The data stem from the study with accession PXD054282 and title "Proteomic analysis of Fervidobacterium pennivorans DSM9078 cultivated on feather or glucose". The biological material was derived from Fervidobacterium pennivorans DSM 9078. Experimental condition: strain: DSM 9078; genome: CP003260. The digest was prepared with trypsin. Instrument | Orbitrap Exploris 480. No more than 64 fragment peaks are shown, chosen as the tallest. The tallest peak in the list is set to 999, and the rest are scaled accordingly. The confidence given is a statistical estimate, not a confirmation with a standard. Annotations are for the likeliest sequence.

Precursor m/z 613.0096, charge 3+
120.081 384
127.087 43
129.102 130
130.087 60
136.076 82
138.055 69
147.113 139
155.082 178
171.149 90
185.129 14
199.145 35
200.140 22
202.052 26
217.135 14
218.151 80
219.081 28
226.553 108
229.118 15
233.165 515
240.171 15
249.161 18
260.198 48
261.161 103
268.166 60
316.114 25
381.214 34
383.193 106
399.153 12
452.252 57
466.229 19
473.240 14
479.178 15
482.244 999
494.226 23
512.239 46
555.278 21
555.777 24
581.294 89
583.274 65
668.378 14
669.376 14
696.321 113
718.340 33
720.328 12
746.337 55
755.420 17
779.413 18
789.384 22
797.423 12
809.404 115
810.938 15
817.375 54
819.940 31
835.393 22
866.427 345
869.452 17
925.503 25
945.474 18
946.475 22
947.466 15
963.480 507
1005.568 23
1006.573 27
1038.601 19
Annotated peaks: 147.113 y1 | 260.198 y2 | 668.378 y6 | 797.423 y7 | 925.503 y8 | 1038.601 y9 | 669.376 y12++ | 755.420 y14++ | 819.940 y15++ | 199.145 b2 | 129.102 y1-H2O | 130.087 y1-NH3 | 779.413 y7-H2O | 810.938 y15-H2O++ | 171.149 a2
Peptide: VVETADALIKEHGVDLK [good]
Modified residues: none
Elemental formula: C81H137N21O27
Calculated monoisotopic mass: 1835.9993 Da
Explained intensity: 12%
Cleavages seen: 9 of 16
Protein match: Pyruvate, phosphate dikinase (Ferpe_0884, H9UBV4)
Residues: 727-743
Specificity: one end was not made by the enzyme
Order taken from the database: T4-A5, D6-L8, H12-D15